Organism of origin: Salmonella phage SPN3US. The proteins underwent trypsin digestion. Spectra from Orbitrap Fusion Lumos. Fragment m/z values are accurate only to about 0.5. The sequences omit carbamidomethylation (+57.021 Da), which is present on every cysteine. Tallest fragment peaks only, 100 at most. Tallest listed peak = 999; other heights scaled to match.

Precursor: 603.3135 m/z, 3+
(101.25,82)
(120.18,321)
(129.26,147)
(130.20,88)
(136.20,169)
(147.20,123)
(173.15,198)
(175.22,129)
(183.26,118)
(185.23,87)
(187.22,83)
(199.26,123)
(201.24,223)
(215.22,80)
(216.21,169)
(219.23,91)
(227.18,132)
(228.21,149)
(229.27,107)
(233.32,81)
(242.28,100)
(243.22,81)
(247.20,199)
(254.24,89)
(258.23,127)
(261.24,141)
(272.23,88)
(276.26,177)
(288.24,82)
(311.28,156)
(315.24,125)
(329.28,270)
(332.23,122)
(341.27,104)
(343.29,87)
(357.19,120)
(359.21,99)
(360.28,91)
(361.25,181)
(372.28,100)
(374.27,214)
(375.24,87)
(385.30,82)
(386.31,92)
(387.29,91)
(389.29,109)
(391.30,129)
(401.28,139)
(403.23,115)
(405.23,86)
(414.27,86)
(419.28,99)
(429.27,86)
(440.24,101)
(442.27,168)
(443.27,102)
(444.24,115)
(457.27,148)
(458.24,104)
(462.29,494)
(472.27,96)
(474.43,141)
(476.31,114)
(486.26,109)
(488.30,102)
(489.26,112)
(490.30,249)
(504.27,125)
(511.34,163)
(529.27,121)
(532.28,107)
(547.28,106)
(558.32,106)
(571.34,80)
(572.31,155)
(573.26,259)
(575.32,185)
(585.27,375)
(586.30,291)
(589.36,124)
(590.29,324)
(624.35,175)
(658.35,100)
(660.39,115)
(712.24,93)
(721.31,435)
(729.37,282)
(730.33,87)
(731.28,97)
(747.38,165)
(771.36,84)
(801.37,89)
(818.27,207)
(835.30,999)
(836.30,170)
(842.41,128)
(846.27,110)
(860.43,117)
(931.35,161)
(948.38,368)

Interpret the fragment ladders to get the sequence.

The precursor ion (m/z 603.3135, charge 3+) has a neutral mass of 1806.919 Da.

y series, reading in from the C-terminus, initial value water plus a proton (19.018):
y1 147.20: +128.18 = K/Q
y2 276.26: +129.06 = E
y3 405.23: +128.97 = E
y4 462.29: +57.06 = G
y5 590.29: +128.00 = K/Q
y6 721.31: +131.02 = M
y7 835.30: +113.99 = N
y8 948.38: +113.08 = L/I
How far from the last y ion to MH+? 859.55 = a gap that this step does not resolve

Beginning at a proton (1.007), read the b ions from the N-terminus:
b2 201.24: +200.23 = possibly A + E, or L/I + S, or T + V (order not shown)
b3 329.28: +128.04 = K/Q
b4 442.27: +112.99 = L/I
b5 589.36: +147.09 = F
b6 660.39: +71.03 = A
b7 747.38: +86.99 = S
b8 860.43: +113.05 = L/I

Putting the steps together: {200.23}(K/Q)LFASLLNM(K/Q)GEE(K/Q). This is not a full sequence. Mass does not tell L from I, so L stands for either.

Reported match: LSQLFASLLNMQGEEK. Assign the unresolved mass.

200.23: LS, 200.116 by calculation
The peptide's calculated mass is 1806.919 Da.

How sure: 0.99
Ions assigned: 120.18 imm F, 147.20 y1, 173.15 a2, 201.24 b2, 276.26 y2, 329.28 b3, 405.23 y3, 442.27 b4, 462.29 y4, 571.34 b5-H2O, 572.31 y5-H2O or b5-NH3, 589.36 b5, 590.29 y5, 660.39 b6, 721.31 y6, 747.38 b7, 835.30 y7, 836.30 y7 iso1, 860.43 b8, 948.38 y8